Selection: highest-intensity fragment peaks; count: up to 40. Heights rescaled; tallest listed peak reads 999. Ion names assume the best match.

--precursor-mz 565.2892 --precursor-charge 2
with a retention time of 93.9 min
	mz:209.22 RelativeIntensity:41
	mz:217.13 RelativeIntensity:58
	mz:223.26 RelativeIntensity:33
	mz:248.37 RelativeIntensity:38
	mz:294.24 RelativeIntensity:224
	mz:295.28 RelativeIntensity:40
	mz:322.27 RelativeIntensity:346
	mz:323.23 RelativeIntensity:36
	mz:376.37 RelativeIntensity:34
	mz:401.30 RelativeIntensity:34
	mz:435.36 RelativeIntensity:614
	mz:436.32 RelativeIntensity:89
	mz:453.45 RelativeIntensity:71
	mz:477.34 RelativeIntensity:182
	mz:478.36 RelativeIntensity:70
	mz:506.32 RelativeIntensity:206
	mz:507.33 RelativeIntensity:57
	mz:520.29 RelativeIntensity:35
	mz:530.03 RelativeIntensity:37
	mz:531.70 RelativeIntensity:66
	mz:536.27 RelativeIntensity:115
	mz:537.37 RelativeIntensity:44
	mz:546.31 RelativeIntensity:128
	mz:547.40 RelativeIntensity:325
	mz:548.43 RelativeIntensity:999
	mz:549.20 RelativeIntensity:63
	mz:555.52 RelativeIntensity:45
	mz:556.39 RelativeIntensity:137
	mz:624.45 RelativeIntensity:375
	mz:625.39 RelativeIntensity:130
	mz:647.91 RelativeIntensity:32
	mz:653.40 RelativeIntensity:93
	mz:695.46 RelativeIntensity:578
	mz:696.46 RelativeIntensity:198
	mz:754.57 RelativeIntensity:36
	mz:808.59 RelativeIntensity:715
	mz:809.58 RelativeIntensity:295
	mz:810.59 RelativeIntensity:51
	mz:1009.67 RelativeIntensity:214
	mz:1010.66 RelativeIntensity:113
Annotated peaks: 248.37 (y2); 376.37 (y3); 477.34 (y4); 624.45 (y5); 695.46 (y6); 808.59 (y7); 322.27 (b2); 435.36 (b3); 506.32 (b4); 653.40 (b5); 754.57 (b6); 294.24 (a2); 556.39 (parent-H2O 2+); 436.32 (b3 13C); 507.33 (b4 13C); 625.39 (y5 13C); 696.46 (y6 13C); 809.58 (y7 13C)
Call: C[Propionamide]FLAFTQTK
Chance of being right: 75%
Neutral mass: 1128.564 Da

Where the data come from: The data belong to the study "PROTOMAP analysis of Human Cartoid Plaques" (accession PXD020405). Taxonomy: Homo sapiens. 100 µg protein extract separated on 10% SDS-PAGE; each lane cut into 22 bands, in-gel trypsin digestion; label-free LC-MS/MS on LTQ or LTQ Orbitrap Velos. Recorded for this sample: material: carotid atherosclerotic plaque tissue; clinical group: carotid atherosclerosis; method: SDS-PAGE in-gel tryptic digest, label-free LC-MS/MS; fraction: gel band 20. The peptides come from proteins digested with trypsin. Fragmentation method: CID. MS2 resolution: low (0.5 m/z tolerance).